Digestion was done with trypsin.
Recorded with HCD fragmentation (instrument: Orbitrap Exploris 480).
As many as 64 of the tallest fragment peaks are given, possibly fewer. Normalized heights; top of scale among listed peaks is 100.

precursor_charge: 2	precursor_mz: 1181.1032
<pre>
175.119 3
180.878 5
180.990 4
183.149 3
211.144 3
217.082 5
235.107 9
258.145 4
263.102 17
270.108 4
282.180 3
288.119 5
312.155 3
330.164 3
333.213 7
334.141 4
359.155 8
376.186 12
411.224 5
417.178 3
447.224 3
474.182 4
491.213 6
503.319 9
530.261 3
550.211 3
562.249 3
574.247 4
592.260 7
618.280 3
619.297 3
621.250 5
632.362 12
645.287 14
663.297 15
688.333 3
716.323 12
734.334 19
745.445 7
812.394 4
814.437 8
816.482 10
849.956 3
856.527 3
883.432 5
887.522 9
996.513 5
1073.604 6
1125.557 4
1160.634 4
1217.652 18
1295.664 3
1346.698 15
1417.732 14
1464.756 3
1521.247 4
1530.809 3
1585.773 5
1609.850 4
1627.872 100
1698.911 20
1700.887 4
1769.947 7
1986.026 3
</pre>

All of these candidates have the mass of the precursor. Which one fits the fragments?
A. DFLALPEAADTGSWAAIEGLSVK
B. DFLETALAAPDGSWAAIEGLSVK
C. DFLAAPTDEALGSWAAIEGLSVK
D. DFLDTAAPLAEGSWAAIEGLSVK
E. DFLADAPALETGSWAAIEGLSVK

DFLDTAAPLAEGSWAAIEGLSVK (D). Counting the matched b and y ions gives 13 for A, 12 for B, 14 for C, 24 for D and 14 for E.

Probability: 99%
Interpreted peaks:
| m/z | ion |
|---|---|
| 183.149 | int PL-28 |
| 211.144 | int PL |
| 217.082 | int DT |
| 235.107 | a(2) |
| 258.145 | int GLS |
| 263.102 | b(2) |
| 270.108 | int DTA-18 |
| 282.180 | int APL |
| 288.119 | int DTA |
| 312.155 | int LDT-18 |
| 330.164 | int LDT |
| 333.213 | y(3) |
| 359.155 | int DTAA |
| 376.186 | b(3) |
| 411.224 | int PLAE |
| 491.213 | b(4) |
| 503.319 | y(5) |
| 574.247 | b(5)-18 |
| 592.260 | b(5) |
| 632.362 | y(6) |
| 645.287 | b(6)-18 |
| 663.297 | b(6) |
| 716.323 | b(7)-18 |
| 734.334 | b(7) |
| 745.445 | y(7) |
| 814.437 | y(16)^2+ |
| 816.482 | y(8) |
| 849.956 | y(17)^2+ |
| 887.522 | y(9) |
| 1073.604 | y(10) |
| 1160.634 | y(11) |
| 1217.652 | y(12) |
| 1346.698 | y(13) |
| 1417.732 | y(14) |
| 1530.809 | y(15) |
| 1609.850 | y(16)-18 |
| 1627.872 | y(16) |
| 1698.911 | y(17) |
| 1769.947 | y(18) |
| 1986.026 | y(20) |